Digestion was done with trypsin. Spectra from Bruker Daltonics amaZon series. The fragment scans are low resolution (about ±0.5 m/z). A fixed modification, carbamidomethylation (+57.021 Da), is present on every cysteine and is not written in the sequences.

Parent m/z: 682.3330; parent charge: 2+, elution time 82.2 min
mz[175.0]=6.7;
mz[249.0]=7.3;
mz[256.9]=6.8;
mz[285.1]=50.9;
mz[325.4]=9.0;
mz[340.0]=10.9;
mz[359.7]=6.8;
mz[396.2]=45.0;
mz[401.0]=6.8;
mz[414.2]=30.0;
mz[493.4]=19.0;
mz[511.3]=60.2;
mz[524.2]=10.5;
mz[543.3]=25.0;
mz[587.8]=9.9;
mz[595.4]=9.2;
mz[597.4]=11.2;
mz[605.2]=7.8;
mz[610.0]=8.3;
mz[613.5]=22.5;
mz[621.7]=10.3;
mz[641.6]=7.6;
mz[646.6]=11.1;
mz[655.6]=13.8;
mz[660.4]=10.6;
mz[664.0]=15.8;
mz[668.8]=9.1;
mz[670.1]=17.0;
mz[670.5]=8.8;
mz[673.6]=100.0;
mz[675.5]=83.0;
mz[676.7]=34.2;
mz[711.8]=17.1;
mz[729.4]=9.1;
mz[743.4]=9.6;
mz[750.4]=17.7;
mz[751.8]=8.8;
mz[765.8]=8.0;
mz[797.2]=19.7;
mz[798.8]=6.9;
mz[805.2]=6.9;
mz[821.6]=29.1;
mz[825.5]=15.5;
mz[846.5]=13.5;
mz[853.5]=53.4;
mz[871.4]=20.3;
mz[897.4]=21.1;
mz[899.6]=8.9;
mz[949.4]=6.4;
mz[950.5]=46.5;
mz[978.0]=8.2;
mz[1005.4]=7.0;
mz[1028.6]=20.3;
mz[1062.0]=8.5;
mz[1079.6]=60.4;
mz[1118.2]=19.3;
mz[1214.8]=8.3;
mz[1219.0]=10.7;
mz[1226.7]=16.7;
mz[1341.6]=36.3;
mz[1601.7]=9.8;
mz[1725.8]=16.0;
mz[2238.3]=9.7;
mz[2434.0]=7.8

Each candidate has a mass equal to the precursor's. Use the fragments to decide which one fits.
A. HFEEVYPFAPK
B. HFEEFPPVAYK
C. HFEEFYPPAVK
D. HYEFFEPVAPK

C. How many b and y ions match? 9 for A, 8 for B, 12 for C and 6 for D.

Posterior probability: 99%
Fragment assignments: 511.3 y_5 | 821.6 y_7 | 950.5 y_8 | 1079.6 y_9 | 1226.7 y_10 | 285.1 b_2 | 543.3 b_4 | 853.5 b_6 | 524.2 b_8^2 | 493.4 y_5-H2O | 396.2 b_3-H2O or y_4-H2O | 414.2 b_3 or y_4 | 673.6 prec-H2O^2